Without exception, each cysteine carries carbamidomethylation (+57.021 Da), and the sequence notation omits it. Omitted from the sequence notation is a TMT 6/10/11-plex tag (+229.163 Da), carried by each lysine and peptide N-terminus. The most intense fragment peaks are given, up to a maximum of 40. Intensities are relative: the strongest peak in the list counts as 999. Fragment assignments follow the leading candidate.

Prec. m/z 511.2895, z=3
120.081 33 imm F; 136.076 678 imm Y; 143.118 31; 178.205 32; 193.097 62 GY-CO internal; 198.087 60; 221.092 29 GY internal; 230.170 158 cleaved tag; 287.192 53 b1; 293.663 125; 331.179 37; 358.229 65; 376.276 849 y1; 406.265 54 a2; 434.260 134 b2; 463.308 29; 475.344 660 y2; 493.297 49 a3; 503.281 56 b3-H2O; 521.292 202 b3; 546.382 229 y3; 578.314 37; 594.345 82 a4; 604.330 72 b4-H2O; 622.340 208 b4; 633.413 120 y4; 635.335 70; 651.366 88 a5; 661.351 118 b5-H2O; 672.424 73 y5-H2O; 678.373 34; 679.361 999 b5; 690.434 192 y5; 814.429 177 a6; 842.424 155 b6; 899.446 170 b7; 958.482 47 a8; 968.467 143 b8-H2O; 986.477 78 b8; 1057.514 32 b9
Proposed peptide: GFSTGYGSAVK (confidence 0.99)
Formula: C64[13C]8H112N14[15N]2O20; Precursor error: +1.2 ppm; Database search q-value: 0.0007; From protein: Alcohol dehydrogenase 1 (Adh1, P00329); Protein positions: 176-186; Organism: Mus musculus; Order not shown by the fragments: none

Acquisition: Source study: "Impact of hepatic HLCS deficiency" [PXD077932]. Sample source (organism): Mus musculus. Experimental condition: run type: fraction series; material: liver; genotype: Hlcs floxed; time: 24 h fasted; tmt mix: eGFP-injected control and iCre-injected Hlcs liver knockout; fraction: 8. Protease used: trypsin. Which instrument and fragmentation? Orbitrap Fusion Lumos and HCD.